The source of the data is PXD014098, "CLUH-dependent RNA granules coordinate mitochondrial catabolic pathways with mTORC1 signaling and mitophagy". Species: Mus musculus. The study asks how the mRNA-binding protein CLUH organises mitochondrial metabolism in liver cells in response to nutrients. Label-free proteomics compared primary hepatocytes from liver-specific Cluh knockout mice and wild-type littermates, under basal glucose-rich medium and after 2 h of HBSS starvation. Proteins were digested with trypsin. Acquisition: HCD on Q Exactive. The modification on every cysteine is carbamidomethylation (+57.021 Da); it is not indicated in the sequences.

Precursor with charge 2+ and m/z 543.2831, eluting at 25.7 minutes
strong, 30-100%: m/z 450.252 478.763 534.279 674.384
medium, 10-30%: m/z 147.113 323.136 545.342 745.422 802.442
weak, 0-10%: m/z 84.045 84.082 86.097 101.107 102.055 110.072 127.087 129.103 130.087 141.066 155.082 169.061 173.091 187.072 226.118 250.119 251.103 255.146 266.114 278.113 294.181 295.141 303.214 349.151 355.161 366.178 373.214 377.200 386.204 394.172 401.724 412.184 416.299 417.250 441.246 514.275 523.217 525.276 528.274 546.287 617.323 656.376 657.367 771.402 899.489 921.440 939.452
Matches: {"EGPGAEELRK": 0.99}
Elemental formula: C45H76N14O17
Error: +0.3 ppm
Intensity explained: 87%
Cleavages seen: 9 of 9
Protein match: Estradiol 17-beta-dehydrogenase 2 (Hsd17b2, P51658)
Protein positions: 118-127
Residues the ladder does not order: none
Fragment matches: 534.279 precursor-H2O++; 450.252 y8++; 674.384 y5; 478.763 y9++; 323.136 b4-H2O; 802.442 y7; 745.422 y6; 545.342 y4; 147.113 y1; 129.103 y1-H2O; 416.299 y3; 84.082 immonium K-NH3; 266.114 b3-H2O; 394.172 b5-H2O; 155.082 GP internal; 130.087 y1-NH3; 441.246 y8-H2O++; 303.214 y2; 169.061 b2-H2O; 899.489 y8; 86.097 immonium L/I; 127.087 GP-CO internal; 401.724 y7++; 656.376 y5-H2O; 187.072 b2; 412.184 b5; 373.214 y6++; 226.118 PGA internal; 523.217 b6-H2O; 355.161 PGAE internal; 102.055 a1; 939.452 b9; 84.045 immonium E-H2O; 921.440 b9-H2O; 101.107 immonium K